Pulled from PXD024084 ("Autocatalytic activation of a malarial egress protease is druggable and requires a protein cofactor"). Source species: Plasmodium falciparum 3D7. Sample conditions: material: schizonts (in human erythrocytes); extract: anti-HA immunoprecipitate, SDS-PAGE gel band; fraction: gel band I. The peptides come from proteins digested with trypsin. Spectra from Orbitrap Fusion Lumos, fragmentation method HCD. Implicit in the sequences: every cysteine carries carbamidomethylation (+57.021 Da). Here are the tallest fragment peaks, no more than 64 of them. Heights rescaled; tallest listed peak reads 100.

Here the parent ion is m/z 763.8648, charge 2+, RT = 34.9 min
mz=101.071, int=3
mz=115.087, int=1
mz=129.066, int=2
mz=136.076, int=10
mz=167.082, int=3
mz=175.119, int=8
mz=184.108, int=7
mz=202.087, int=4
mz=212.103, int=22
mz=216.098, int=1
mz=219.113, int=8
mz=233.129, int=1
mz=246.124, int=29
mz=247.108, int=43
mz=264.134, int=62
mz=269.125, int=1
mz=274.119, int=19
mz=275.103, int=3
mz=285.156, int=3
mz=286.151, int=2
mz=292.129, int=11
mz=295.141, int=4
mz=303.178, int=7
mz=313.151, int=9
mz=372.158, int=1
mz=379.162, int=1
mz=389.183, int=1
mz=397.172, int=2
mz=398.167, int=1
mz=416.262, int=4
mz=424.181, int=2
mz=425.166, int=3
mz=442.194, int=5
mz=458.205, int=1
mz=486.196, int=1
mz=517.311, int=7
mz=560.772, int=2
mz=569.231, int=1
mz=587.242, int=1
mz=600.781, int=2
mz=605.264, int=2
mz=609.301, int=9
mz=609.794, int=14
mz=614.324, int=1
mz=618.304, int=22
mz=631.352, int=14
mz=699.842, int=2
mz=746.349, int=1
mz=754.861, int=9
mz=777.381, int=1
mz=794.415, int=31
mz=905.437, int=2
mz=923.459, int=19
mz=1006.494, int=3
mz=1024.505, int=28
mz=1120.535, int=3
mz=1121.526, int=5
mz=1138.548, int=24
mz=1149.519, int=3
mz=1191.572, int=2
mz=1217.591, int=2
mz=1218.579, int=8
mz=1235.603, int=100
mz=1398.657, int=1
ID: QYPNTEYNTIQR, 99%
Chemical formula: C66H99N19O23; Share of listed intensity explained: 81%; From protein: Merozoite surface protein MSA180 (PF3D7_1014100, Q8IJQ4); Organism: Plasmodium falciparum; Precursor neutral mass: 1525.715 Da; Residues whose order the peaks leave open: none
Fragment assignments:
mz=101.071, int=3, assignment=a1
mz=115.087, int=1, assignment=?
mz=129.066, int=2, assignment=?
mz=136.076, int=10, assignment=imm. Y
mz=167.082, int=3, assignment=?
mz=175.119, int=8, assignment=y1
mz=184.108, int=7, assignment=PN-CO internal
mz=202.087, int=4, assignment=?
mz=212.103, int=22, assignment=PN internal
mz=216.098, int=1, assignment=NT internal
mz=219.113, int=8, assignment=?
mz=233.129, int=1, assignment=?
mz=246.124, int=29, assignment=?
mz=247.108, int=43, assignment=?
mz=264.134, int=62, assignment=a2
mz=269.125, int=1, assignment=?
mz=274.119, int=19, assignment=b2-H2O
mz=275.103, int=3, assignment=b2-NH3
mz=285.156, int=3, assignment=?
mz=286.151, int=2, assignment=y2-NH3
mz=292.129, int=11, assignment=b2
mz=295.141, int=4, assignment=PNT-H2O internal
mz=303.178, int=7, assignment=y2
mz=313.151, int=9, assignment=PNT internal
mz=372.158, int=1, assignment=b3-NH3
mz=379.162, int=1, assignment=YNT internal
mz=389.183, int=1, assignment=b3
mz=397.172, int=2, assignment=?
mz=398.167, int=1, assignment=?
mz=416.262, int=4, assignment=y3
mz=424.181, int=2, assignment=?
mz=425.166, int=3, assignment=?
mz=442.194, int=5, assignment=PNTE internal
mz=458.205, int=1, assignment=?
mz=486.196, int=1, assignment=b4-NH3
mz=517.311, int=7, assignment=y4
mz=560.772, int=2, assignment=y9-H2O^2
mz=569.231, int=1, assignment=?
mz=587.242, int=1, assignment=b5-NH3
mz=600.781, int=2, assignment=?
mz=605.264, int=2, assignment=?
mz=609.301, int=9, assignment=y10-H2O^2
mz=609.794, int=14, assignment=y10-NH3^2
mz=614.324, int=1, assignment=y5-NH3
mz=618.304, int=22, assignment=y10^2
mz=631.352, int=14, assignment=y5
mz=699.842, int=2, assignment=y11^2
mz=746.349, int=1, assignment=?
mz=754.861, int=9, assignment=p-H2O^2
mz=777.381, int=1, assignment=?
mz=794.415, int=31, assignment=y6
mz=905.437, int=2, assignment=?
mz=923.459, int=19, assignment=y7
mz=1006.494, int=3, assignment=y8-H2O
mz=1024.505, int=28, assignment=y8
mz=1120.535, int=3, assignment=y9-H2O
mz=1121.526, int=5, assignment=y9-NH3
mz=1138.548, int=24, assignment=y9
mz=1149.519, int=3, assignment=?
mz=1191.572, int=2, assignment=?
mz=1217.591, int=2, assignment=y10-H2O
mz=1218.579, int=8, assignment=y10-NH3
mz=1235.603, int=100, assignment=y10
mz=1398.657, int=1, assignment=y11